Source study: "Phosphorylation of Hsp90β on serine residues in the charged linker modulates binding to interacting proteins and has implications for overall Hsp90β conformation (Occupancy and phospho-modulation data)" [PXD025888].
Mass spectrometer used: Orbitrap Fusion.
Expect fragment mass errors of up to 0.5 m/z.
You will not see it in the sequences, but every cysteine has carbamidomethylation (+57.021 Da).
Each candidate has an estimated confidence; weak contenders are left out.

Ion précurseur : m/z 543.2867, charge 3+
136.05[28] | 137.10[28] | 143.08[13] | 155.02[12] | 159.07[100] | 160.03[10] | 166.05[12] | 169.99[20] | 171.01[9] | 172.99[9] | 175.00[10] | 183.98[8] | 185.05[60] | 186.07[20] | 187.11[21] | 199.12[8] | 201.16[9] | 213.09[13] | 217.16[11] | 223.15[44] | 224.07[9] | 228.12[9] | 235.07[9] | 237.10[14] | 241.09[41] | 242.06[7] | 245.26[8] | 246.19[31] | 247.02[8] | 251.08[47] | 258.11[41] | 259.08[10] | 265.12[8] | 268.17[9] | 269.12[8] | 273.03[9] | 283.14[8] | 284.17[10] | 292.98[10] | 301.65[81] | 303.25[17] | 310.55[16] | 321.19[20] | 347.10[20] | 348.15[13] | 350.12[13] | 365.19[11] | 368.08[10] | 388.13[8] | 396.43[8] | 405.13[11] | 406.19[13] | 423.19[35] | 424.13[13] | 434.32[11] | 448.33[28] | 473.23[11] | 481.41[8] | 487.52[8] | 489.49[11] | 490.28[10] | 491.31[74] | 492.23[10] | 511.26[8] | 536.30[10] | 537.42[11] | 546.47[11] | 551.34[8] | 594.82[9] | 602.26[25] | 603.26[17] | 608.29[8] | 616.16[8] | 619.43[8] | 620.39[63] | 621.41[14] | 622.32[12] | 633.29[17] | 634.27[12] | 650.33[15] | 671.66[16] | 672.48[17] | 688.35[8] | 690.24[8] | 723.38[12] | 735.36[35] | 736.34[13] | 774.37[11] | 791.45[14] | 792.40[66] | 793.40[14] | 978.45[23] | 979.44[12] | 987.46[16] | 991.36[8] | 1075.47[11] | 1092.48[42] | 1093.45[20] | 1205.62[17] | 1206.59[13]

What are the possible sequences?
WVHLNWGDEGLK(+8.01)R(+10.01) (99%)

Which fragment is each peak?
- imm(W), 159.07
- y_1, 185.05
- y_4²⁺ or y_6³⁺, 246.19
- a_2, 258.11
- y_2, 321.19
- y_6²⁺, 368.08
- b_3-H2O, 405.13
- b_3, 423.19
- b_3 iso1, 424.13
- y_3, 434.32
- y_4, 491.31
- y_4 iso1, 492.23
- b_4, 536.30
- precursor-H2O³⁺, 537.42
- y_5, 620.39
- y_5 iso1, 621.41
- b_5-NH3, 633.29
- b_5, 650.33
- y_6, 735.36
- y_6 iso1, 736.34
- y_7, 792.40
- y_7 iso1, 793.40
- y_8, 978.45
- y_8 iso1, 979.44
- y_9, 1092.48
- y_9 iso1, 1093.45
- y_10, 1205.62
- y_10 iso1, 1206.59

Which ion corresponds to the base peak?
m/z 159.07 is imm(W): the immonium ion of tryptophan.